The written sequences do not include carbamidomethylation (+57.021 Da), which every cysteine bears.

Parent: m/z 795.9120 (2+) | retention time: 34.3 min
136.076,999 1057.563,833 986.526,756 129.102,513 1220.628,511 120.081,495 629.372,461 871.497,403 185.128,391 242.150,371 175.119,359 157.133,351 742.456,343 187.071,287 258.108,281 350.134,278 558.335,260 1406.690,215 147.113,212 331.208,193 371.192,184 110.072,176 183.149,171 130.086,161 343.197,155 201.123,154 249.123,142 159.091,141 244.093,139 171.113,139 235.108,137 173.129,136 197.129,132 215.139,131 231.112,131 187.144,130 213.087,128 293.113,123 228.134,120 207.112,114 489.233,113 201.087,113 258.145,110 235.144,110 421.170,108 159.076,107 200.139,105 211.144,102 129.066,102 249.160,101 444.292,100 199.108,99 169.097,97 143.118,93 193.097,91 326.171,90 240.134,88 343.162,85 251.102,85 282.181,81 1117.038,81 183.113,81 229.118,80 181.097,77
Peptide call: LAGEYADELANLGVR
Est. probability: 0.99
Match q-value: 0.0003; Measured neutral mass: 1589.809 Da; Stretches of unproven order: L1-A2, G13-V14
Assignments: internal AG 129.066, imm Y 136.076, internal LG-CO 143.118, a2 157.133, internal GE-CO 159.076, internal LG 171.113, y1 175.119, b2 185.128, internal GE 187.071, internal NL-CO 200.139, internal YA-CO 207.112, internal NL 228.134, internal YA 235.108, b3 242.150, internal AGE 258.108, internal EY 293.113, y3 331.208, a4 343.197, internal GEY 350.134, b4 371.192, internal AGEY 421.170, y4 444.292, y5 558.335, y6 629.372, y7 742.456, y8 871.497, y9 986.526, y10 1057.563, y11 1220.628, y13 1406.690

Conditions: The enzyme used for digestion was trypsin. Instrument used: Q Exactive. Fragmentation used: HCD.